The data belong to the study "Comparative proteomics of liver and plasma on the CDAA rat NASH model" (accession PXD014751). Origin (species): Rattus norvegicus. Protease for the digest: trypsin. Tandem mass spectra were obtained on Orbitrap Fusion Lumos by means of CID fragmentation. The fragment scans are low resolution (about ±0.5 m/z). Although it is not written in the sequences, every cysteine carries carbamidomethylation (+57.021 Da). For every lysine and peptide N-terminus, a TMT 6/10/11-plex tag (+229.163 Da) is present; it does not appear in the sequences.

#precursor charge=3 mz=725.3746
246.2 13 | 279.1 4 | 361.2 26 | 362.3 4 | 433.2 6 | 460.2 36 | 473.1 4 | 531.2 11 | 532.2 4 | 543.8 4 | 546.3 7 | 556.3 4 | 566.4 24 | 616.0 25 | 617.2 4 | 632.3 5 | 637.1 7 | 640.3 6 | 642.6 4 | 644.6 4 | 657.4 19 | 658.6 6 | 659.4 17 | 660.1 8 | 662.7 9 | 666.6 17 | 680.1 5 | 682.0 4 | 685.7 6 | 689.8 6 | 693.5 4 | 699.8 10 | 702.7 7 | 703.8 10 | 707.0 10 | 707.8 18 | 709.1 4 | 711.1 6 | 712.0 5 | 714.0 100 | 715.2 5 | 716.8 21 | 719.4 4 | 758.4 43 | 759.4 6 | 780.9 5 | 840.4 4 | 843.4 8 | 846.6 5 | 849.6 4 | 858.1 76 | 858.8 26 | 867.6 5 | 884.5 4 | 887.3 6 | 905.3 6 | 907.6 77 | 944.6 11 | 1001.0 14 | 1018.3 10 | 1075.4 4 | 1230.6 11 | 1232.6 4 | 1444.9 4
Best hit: NEEDATELVTLAQAVN[+0.9840]AR
Certainty: strong
Elemental formula: C88[13C]4H153N24[15N]O35
Monoisotopic mass: 2173.1065 Da
Error: -2.1 ppm
From protein: Ubiquitin-like modifier-activating enzyme 1 (Uba1, Q5U300)
Species: Rattus norvegicus
Precursor neutral mass: 2173.102 Da
Fragment matches:
mz,ion
246.2,y2
361.2,y3
362.3,y3+i
460.2,y4
531.2,y5
532.2,y5+i
566.4,b8^2
616.0,b9^2
657.4,b10-H2O^2
659.4,y6
666.6,b10^2
714.0,b11-H2O^2
758.4,b12^2
843.4,y8
858.1,b14^2
907.6,b15^2
944.6,y9
1001.0,b17^2
1018.3,b7
1230.6,b9